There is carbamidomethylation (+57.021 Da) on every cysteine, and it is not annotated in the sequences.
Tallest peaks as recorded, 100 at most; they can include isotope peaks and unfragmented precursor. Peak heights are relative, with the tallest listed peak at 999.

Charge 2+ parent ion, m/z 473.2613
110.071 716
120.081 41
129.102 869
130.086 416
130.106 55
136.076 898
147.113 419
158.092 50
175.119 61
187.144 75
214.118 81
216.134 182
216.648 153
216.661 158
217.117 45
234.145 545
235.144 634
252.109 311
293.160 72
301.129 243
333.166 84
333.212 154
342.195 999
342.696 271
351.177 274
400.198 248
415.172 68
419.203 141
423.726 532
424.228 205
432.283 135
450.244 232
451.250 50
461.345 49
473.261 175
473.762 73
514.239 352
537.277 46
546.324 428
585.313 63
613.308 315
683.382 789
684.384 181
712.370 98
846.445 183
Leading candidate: VYHNVVSK, 0.99
Intensity explained: 92%; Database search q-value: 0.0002; Measured neutral mass: 944.508 Da; Residues the ladder does not order: none
Fragment annotation: 342.195 -> y6^2+, 136.076 -> Y immonium, 129.102 -> y1-H2O, 683.382 -> y6, 110.071 -> H immonium, 235.144 -> a2, 234.145 -> y2, 423.726 -> y7^2+, 546.324 -> y5, 147.113 -> y1, 130.086 -> y1-NH3, 514.239 -> b4, 613.308 -> b5, 252.109 -> int(HN), 351.177 -> int(HNV), 342.696 -> y6^2+ isotope, 400.198 -> b3, 301.129 -> int(YH), 450.244 -> int(HNVV), 424.228 -> y7^2+ isotope, 846.445 -> y7, 216.134 -> y2-H2O, 684.384 -> a6, 473.261 -> p^2+, 333.212 -> y3, 432.283 -> y4, 712.370 -> b6, 214.118 -> int(NV), 473.762 -> p^2+ isotope, 415.172 -> int(YHN), 585.313 -> a5, 130.106 -> y1-H2O isotope, 451.250 -> int(HNVV) isotope, 217.117 -> y2-NH3

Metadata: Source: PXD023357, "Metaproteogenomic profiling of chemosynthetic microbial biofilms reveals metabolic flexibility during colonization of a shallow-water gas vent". Conditions of this sample: organism: microbial mat metagenome (Epsilon- and Gammaproteobacteria); material: filamentous microbial biofilm; setting: shallow-water marine gas vent, about 3 m depth; extract: total protein, Laemmli buffer and urea, in-gel trypsin digest; method: label-free nanoLC-MS/MS, C18, Q Exactive HF, data-dependent acquisition. Peptides were produced with trypsin as the protease.